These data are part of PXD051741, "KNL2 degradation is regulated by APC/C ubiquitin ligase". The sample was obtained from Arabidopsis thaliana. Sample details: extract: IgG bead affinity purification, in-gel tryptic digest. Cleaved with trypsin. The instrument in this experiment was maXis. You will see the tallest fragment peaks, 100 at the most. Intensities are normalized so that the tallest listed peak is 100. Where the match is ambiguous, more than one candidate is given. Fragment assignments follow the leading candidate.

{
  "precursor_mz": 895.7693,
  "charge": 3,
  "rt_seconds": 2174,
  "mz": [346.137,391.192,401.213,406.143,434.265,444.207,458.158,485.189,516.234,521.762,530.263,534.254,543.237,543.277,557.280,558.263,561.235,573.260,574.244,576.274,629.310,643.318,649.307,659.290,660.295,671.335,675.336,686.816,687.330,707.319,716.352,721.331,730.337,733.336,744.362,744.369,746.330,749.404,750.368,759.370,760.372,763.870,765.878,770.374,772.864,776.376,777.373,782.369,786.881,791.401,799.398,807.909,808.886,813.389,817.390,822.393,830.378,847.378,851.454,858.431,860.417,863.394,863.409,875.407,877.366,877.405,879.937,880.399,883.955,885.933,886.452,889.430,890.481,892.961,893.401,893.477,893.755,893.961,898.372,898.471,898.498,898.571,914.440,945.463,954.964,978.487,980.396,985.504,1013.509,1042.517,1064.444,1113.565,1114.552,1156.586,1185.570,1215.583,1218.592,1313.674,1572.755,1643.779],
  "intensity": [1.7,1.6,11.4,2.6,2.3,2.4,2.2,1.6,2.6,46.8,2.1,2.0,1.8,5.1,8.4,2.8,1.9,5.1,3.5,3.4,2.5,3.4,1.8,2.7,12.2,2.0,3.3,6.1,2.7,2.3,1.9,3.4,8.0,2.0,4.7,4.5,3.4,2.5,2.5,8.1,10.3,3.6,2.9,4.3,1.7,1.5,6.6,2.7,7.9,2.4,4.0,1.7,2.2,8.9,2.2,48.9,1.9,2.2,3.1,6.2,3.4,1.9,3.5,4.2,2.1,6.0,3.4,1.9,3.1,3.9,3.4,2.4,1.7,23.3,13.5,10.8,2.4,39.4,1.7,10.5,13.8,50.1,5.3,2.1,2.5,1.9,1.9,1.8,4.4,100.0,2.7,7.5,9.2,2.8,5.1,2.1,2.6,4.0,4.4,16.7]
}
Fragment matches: y10+ (1042.517); b16++ (822.393); y10++ (521.762); b16+ (1643.779); y6+ (660.295); y3+ (401.213); b8+ (898.471); b16-H2O++ (813.389); y11++ (557.280); y7+ (759.370); b14++ (730.337); b15++ (786.881); y11+ (1113.565); y8+ (858.431); b13++ (686.816); b18++ (914.440); b5+ (543.277); y5+ (573.260); b20++ (1013.509); b15+ (1572.755); y13+ (1313.674); b7+ (799.398); b14-H2O++ (721.331); b7-NH3+ (782.369); y4+ (516.234); y15++ (750.368); b19-H2O++ (954.964); b4+ (444.207); y9+ (945.463); b6+ (671.335); b9+ (985.504); internal SSNG (346.137); b7-H2O++ (391.192)
Interpretation: KEGEVQQVSSNGESLAPSVVSGDPER
Match confidence: 99%
Mass error: -1.1 ppm | Explained intensity: 52% | Bonds covered: 18 of 25 | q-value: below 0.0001 | Observed mass: 2684.286 Da | Residues whose order the peaks leave open: K1-E4, S10-N11, G12-E13, P24-R26